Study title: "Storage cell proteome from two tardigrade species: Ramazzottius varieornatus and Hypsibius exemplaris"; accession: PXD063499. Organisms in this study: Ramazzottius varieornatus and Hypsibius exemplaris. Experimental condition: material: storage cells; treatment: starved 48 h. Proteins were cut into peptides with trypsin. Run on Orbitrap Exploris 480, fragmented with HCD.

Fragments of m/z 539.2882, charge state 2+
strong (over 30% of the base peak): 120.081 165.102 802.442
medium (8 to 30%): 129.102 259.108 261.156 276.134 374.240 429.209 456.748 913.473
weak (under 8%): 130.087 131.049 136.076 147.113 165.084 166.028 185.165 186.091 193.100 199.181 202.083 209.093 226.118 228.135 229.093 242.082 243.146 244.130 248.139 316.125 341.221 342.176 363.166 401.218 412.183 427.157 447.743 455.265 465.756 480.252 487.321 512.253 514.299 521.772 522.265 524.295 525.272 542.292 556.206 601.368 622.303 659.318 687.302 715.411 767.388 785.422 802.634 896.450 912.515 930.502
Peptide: FQSNNLLNK [99%]
Modified residues: none; Molecular formula: C47H76N14O15; Precursor mass error: +0.4 ppm; Intensity explained: 77%; Backbone bonds with an ion: 8 of 8; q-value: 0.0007; Neutral mass: 1076.562 Da; Residues the ladder does not order: none
Matched peaks: y1 at 147.113, y2 at 261.156, y3 at 374.240, y4 at 487.321, y5 at 601.368, y6 at 715.411, y7 at 802.442, y8 at 930.502, y8++ at 465.756, b2 at 276.134, b3 at 363.166, y1-H2O at 129.102, y1-NH3 at 130.087, y2-H2O at 243.146, y2-NH3 at 244.130, y7-NH3 at 785.422, y8-NH3 at 913.473, y8-H2O++ at 456.748, b2-NH3 at 259.108, a2 at 248.139, internal SN at 202.083, internal NL at 228.135, internal NN at 229.093, internal SNN at 316.125, internal NLL at 341.221, internal NNL at 342.176, internal SNNL at 429.209, internal NNLL at 455.265, Imm-F at 120.081